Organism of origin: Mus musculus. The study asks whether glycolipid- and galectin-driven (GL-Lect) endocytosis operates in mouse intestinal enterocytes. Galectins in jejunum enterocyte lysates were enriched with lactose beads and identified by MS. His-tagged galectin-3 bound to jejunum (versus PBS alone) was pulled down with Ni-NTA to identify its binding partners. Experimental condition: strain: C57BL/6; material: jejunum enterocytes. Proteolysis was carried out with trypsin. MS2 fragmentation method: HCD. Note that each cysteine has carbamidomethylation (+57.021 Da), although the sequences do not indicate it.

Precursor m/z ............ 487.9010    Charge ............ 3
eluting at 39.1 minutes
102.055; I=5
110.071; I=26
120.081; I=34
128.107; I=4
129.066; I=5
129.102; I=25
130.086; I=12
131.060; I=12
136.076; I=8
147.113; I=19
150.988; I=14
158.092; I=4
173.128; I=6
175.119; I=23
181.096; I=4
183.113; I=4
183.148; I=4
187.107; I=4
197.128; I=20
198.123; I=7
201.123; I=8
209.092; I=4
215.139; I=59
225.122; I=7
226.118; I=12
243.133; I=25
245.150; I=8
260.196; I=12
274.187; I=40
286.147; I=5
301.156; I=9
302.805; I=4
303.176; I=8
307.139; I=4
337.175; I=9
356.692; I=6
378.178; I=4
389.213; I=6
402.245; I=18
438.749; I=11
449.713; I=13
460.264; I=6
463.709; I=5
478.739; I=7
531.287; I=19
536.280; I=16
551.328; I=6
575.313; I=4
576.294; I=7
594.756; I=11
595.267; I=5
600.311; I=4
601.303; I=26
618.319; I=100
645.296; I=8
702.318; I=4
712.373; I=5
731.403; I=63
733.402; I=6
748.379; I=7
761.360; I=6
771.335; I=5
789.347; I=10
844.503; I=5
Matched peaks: 175.119 y1, 274.187 y2, 389.213 y3, 536.280 y4, 337.175 y5^2+, 645.296 b5, 702.318 b6, 789.347 b7, 463.709 b8^2+, 594.756 b10^2+, 158.092 y1-NH3, 771.335 b7-H2O, 761.360 a7, 102.055 imm. E, 110.071 imm. H, 120.081 imm. F
Assignment: FERPDGSHFDVR
Assignment confidence: almost certain
Alternatives: -
Modified residues: none
Intensity explained: 25%
Bonds covered: 7 of 11
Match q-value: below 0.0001
Source protein: Polymerase delta-interacting protein 2 (Poldip2, Q91VA6)
Residues: 336-347
Taxon: Mus musculus
Measured neutral mass: 1460.681 Da